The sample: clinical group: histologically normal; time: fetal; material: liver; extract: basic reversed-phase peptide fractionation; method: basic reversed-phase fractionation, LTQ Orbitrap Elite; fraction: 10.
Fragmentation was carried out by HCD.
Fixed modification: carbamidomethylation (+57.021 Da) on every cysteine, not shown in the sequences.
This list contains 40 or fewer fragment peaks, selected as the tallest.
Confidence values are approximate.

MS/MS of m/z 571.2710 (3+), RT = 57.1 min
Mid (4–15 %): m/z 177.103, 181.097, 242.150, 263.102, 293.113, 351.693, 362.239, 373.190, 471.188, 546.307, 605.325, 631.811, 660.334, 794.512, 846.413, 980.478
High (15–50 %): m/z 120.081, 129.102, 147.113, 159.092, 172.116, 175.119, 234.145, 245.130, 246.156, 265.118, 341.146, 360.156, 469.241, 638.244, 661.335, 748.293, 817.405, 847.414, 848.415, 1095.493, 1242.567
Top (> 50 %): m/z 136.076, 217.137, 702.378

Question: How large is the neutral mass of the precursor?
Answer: Using (m/z − 1.00728) × 3, the mass is 1710.791 Da.

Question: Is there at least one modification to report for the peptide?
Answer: Modifications to report: none.

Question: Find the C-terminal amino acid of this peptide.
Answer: K = lysine.

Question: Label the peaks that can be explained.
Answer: {"147.113": "y1 +K", "234.145": "y2 +S", "362.239": "y3 +K", "605.325": "y5 +NE", "702.378": "y6 +P", "351.693": "y6^2", "817.405": "y7 +D", "980.478": "y8 +Y", "1095.493": "y9 +D", "1242.567": "y10 +F", "245.130": "b2 +ML", "373.190": "b3 +Q", "129.102": "y1-18", "217.137": "a2", "242.150": "int LQ", "263.102": "int FD", "341.146": "int PNE", "360.156": "int PFD", "469.241": "int PNEK", "638.244": "int PFDYD", "120.081": "imm(F)", "136.076": "imm(Y)"}

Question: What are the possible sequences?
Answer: MLQPFDYDPNEKSK
Assignment confidence: 0.99
Alternative assignments: -

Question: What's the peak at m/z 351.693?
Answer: At m/z 351.693 the ion is y6^2, which denotes the last 6 residues (PNEKSK), charge 2+.

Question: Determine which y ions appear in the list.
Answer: y1, y2, y3, y5, y6, y7, y8, y9 and y10.

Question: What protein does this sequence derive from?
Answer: Vesicle-associated membrane protein-associated protein A (VAPA, Q9P0L0), residues 79 to 92 (other genes whose proteins hold it: 1).